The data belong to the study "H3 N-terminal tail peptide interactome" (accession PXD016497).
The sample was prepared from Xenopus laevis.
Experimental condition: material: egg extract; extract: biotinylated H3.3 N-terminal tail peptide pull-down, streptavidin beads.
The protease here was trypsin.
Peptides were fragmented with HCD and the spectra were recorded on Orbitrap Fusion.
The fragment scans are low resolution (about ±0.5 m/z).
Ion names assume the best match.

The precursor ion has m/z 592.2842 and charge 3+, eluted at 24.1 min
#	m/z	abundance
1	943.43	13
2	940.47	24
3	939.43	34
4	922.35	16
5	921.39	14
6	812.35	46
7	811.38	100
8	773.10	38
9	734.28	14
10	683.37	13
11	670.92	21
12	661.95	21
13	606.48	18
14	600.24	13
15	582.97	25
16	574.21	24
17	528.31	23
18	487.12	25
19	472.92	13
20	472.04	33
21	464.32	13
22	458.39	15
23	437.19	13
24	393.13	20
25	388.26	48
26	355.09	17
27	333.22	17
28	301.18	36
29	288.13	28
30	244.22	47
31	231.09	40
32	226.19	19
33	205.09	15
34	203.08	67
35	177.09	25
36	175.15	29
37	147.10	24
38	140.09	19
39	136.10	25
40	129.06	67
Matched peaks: y1 175.15, y3 437.19, y4 600.24, y6 811.38, y7 939.43, y10^2+ 606.48, y11^2+ 670.92, y13^2+ 773.10, b2 231.09, b3 288.13, b7^2+ 355.09, y11-H2O^2+ 661.95, a2 203.08, imm Y 136.10, y6 isotope 812.35, y7 isotope 940.47
Suggested sequence: TEGFESGKQPNYYVR
Certainty: very high, 99%
Competing matches: -
Mods: none
Formula: C79H115N21O26
Monoisotopic mass: 1773.8322 Da
Error: -0.8 ppm
Share of listed intensity explained: 48%
Bonds covered: 10 of 14
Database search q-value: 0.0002
Neutral mass: 1773.831 Da
Residues whose order the peaks leave open: T1-E2, S6-G7, P10-N11, Y13-V14